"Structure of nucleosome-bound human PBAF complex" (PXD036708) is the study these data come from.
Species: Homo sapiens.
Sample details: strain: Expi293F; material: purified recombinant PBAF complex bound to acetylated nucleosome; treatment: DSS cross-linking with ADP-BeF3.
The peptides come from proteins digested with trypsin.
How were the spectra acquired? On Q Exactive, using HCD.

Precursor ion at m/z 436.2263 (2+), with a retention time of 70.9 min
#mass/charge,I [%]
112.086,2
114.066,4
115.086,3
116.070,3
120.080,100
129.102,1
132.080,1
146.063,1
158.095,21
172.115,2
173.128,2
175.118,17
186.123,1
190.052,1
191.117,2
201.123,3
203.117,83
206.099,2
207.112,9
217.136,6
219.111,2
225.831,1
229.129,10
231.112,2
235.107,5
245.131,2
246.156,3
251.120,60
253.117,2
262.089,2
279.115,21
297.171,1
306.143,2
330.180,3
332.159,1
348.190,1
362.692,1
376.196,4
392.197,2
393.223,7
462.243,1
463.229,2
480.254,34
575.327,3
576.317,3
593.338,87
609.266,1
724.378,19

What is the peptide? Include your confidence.
FMLSFAR (near certain)

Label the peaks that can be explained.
{"imm(R-NH3)": 112.09, "imm(F)": 120.08, "int LS-CO": 173.13, "y1+": 175.12, "int FA-CO": 191.12, "int LS": 201.12, "int SF-CO": 207.11, "int ML-CO": 217.14, "int FA": 219.11, "y2-NH3+": 229.13, "int SF": 235.11, "int ML": 245.13, "y2+": 246.16, "a2+": 251.12, "b2+": 279.12, "y5++": 297.17, "int SFA": 306.14, "int LSF-H2O": 330.18, "int LSF": 348.19, "y6++": 362.69, "y3-NH3+": 376.20, "b3+": 392.20, "y3+": 393.22, "y4-H2O+": 462.24, "y4-NH3+": 463.23, "y4+": 480.25, "y5-H2O+": 575.33, "y5-NH3+": 576.32, "y5+": 593.34, "y6+": 724.38}